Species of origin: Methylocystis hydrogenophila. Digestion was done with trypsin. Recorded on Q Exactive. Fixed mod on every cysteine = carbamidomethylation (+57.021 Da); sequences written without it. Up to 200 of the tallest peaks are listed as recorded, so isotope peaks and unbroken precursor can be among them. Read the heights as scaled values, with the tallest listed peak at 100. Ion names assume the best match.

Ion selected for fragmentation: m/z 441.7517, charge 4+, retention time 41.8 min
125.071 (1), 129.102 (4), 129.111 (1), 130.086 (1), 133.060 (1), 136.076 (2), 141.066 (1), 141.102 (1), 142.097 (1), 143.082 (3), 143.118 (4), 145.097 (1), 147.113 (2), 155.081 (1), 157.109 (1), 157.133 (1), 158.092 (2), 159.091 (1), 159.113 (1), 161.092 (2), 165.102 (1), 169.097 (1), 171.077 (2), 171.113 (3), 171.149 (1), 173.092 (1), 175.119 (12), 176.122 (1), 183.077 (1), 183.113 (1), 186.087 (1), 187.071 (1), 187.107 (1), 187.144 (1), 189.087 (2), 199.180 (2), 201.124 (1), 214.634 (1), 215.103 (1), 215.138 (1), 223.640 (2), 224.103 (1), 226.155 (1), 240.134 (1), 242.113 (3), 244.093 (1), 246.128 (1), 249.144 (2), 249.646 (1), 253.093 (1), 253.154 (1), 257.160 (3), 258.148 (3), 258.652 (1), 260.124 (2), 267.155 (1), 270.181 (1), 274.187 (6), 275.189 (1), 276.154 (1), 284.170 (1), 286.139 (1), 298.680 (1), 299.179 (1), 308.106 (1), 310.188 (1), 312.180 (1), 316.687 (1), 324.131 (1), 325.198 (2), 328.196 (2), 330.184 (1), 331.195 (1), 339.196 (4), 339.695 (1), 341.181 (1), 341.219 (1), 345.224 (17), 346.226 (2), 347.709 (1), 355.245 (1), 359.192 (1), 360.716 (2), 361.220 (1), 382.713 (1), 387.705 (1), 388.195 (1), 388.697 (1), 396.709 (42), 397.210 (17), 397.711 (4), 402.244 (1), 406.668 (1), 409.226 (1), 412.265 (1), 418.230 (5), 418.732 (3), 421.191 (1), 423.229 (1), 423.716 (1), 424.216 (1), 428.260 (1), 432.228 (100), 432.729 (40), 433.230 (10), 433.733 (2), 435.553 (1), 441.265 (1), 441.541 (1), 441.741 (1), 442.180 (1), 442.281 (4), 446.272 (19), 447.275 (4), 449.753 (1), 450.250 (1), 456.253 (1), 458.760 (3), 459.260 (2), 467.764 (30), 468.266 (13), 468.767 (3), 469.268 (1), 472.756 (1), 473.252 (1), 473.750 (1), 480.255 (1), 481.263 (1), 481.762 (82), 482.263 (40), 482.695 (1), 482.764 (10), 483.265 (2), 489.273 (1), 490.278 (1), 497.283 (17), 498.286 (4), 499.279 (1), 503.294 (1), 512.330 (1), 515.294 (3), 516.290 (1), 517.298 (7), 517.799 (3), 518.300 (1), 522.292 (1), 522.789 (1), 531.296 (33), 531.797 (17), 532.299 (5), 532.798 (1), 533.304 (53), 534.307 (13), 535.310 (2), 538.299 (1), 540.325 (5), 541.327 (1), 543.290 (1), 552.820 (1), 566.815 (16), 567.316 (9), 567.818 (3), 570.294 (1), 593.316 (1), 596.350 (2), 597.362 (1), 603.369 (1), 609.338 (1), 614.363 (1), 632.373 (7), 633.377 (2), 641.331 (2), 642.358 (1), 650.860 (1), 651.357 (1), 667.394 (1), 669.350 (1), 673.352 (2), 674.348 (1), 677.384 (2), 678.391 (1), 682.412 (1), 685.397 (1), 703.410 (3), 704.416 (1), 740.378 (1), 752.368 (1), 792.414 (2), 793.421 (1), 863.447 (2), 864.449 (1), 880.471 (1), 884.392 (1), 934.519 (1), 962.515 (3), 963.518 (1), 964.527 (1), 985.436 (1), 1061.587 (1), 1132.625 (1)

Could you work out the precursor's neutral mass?
From (m/z − 1.00728) × 4 we get 1762.978 Da.

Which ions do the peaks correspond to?
b8++ at 432.228, b9++ at 481.762, y5+ at 533.304, b7++ at 396.709, b8++ iso1 at 432.729, b9++ iso1 at 482.263, b10++ at 531.296, y4+ at 446.272, y3+ at 345.224, b10++ iso1 at 531.797, b7++ iso1 at 397.210, b11++ at 566.815, y5+ iso1 at 534.307, y1+ at 175.119, b9++ iso2 at 482.764, b8++ iso2 at 433.230, b11++ iso1 at 567.316, y6+ at 632.373, y2+ at 274.187, b5+ at 540.325, b10++ iso2 at 532.299, internal AV-CO at 143.118, b7++ iso2 at 397.711, b6++ at 339.196, y4+ iso1 at 447.275, y2-NH3+ at 257.160, y7+ at 703.410, b11++ iso2 at 567.818, b9+ at 962.515, y5-H2O+ at 515.294, internal AV at 171.113, internal STA-H2O at 242.113, y5-H2O++ at 258.148, internal ST at 189.087, y3+ iso1 at 346.226, y1-NH3+ at 158.092, b8+ at 863.447, y3-NH3+ at 328.196, y6+ iso1 at 633.377, internal ST-H2O at 171.077, b8++ iso3 at 433.733, b6+ at 677.384, b9++ iso3 at 483.265, internal ST-CO at 161.092, y5+ iso2 at 535.310, internal STA at 260.124, y4++ at 223.640, b7+ at 792.414, internal VS at 187.107, internal TA at 173.092, b8-NH3++ at 423.716, b9-NH3++ at 473.252, y5++ at 267.155, b9-H2O++ at 472.756, b5+ iso1 at 541.327, b7-NH3++ at 388.195, b9+ iso1 at 963.518, y6-H2O+ at 614.363, internal HD at 253.093, y7+ iso1 at 704.416, b3+ at 355.245, b10-H2O++ at 522.292, y7-H2O+ at 685.397, b6++ iso1 at 339.695, internal DAV at 286.139, internal TA-CO at 145.097, a5+ at 512.330, internal AVVA at 341.219, internal AVST at 359.192, internal VS-CO at 159.113, b7-H2O++ at 387.705, internal TA-H2O at 155.081, y4-H2O+ at 428.260, internal DA at 187.071, b8-NH3++ iso1 at 424.216, b10++ iso3 at 532.798, y1+ iso1 at 176.122, internal VS-H2O at 169.097, b10-H2O++ iso1 at 522.789, internal HDA at 324.131, b9-NH3++ iso1 at 473.750, b13-H2O++ at 650.860, b8+ iso1 at 864.449, b7+ iso1 at 793.421, b11+ at 1132.625, y6++ at 316.687, y1-H2O+ at 157.109, b7-NH3++ iso1 at 388.697, b6+ iso1 at 678.391, b13-H2O++ iso1 at 651.357, b10+ at 1061.587, y5-H2O++ iso1 at 258.652, a9+ at 934.519, y2+ iso1 at 275.189, internal AVV at 270.181, a1+ at 129.111, internal GQ at 186.087, b4+ at 412.265, b9+ iso2 at 964.527, y4-H2O++ at 214.634

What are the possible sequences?
RVVGQHDAVVAVSTAVR (very high, 99%)

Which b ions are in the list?
b3, b4, b5, b6, b7, b8, b9, b10 and b11.